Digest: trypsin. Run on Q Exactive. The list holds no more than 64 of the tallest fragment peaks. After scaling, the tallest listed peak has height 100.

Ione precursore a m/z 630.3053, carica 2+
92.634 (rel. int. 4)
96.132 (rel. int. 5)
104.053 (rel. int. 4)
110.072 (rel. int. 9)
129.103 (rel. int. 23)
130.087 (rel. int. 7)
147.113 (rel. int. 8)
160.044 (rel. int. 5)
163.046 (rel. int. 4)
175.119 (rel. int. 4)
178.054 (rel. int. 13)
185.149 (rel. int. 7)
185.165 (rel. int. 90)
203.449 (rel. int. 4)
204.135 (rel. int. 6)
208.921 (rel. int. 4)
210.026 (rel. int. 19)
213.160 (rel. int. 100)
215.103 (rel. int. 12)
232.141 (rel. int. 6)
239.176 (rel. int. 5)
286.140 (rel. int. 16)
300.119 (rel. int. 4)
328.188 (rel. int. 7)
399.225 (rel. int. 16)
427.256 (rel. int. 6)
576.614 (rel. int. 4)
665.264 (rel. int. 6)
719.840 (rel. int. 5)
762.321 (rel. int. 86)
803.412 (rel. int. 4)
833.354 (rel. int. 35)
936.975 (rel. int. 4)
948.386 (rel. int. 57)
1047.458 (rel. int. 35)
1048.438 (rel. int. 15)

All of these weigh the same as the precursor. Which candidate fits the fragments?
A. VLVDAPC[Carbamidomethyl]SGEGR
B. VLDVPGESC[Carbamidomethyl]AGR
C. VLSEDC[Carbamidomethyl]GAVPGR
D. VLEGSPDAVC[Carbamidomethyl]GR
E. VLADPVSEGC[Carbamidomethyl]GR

(A)
b and y ions matched: 9 for A, 7 for B, 4 for C, 5 for D and 6 for E.

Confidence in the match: 99%
Interpreted peaks:
| m/z | ion |
|---|---|
| 175.119 | y1 |
| 185.165 | a2 |
| 213.160 | b2 |
| 215.103 | internal-VD |
| 232.141 | y2 |
| 286.140 | internal-VDA |
| 328.188 | internal-LVD |
| 399.225 | internal-LVDA |
| 427.256 | b4 |
| 665.264 | y6 |
| 762.321 | y7 |
| 833.354 | y8 |
| 948.386 | y9 |
| 1047.458 | y10 |